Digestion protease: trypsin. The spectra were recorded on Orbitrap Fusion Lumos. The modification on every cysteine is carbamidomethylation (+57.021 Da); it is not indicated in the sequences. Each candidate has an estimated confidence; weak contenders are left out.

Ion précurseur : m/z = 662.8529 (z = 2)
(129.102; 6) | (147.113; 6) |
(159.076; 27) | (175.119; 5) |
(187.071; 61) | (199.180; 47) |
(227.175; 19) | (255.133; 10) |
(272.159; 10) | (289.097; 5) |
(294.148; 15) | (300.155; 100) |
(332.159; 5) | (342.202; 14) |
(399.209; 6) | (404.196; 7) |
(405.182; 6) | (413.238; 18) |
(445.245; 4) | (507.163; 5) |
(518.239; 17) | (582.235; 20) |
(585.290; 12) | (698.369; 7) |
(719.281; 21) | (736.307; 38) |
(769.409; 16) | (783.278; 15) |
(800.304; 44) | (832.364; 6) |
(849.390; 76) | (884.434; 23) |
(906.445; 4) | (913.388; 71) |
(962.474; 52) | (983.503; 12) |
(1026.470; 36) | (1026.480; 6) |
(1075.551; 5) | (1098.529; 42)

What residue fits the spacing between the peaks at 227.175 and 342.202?
Difference 115.027, in line with aspartate (D) (residue mass 115.027).

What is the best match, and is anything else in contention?
IIDVDALWSHR [high, 99%]

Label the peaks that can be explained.
y1 at 175.12, y3 at 399.21, y4 at 585.29, y5 at 698.37, y6 at 769.41, y7 at 884.43, y8 at 983.50, y9 at 1098.53, b2 at 227.18, b3 at 342.20, a2 at 199.18, internal DAL at 300.16

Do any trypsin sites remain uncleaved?
No missed cleavages.

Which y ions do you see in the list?
y1, y3, y4, y5, y6, y7, y8 and y9.

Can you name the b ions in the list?
b2 and b3.

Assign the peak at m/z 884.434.
Peak m/z 884.434 -> y7: the last 7 residues (DALWSHR), charge 1+.